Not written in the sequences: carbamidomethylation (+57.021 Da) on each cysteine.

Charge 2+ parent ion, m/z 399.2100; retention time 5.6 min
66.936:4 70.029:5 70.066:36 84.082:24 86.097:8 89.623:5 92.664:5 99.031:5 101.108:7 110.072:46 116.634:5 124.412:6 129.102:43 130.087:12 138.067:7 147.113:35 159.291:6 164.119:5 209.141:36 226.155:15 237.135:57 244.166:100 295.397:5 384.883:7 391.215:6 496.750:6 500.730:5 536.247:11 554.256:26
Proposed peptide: HVTTDPK - 90%
Molecular formula: C34H56N10O12 | Monoisotopic mass: 796.4079 Da | Error: -3.1 ppm | Bonds covered: 3 of 6 | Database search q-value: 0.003 | Observed mass: 796.405 Da | Stretches of unproven order: H1-V2, T3-D5
Fragment assignments: imm P (70.066), imm K-NH3 (84.082), imm K (101.108), imm H (110.072), y1-H2O+ (129.102), y1-NH3+ (130.087), y1+ (147.113), a2+ (209.141), y2-H2O+ (226.155), b2+ (237.135), y2+ (244.166), b5-H2O+ (536.247), b5+ (554.256)

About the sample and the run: Protease used: trypsin. Fragmented using HCD.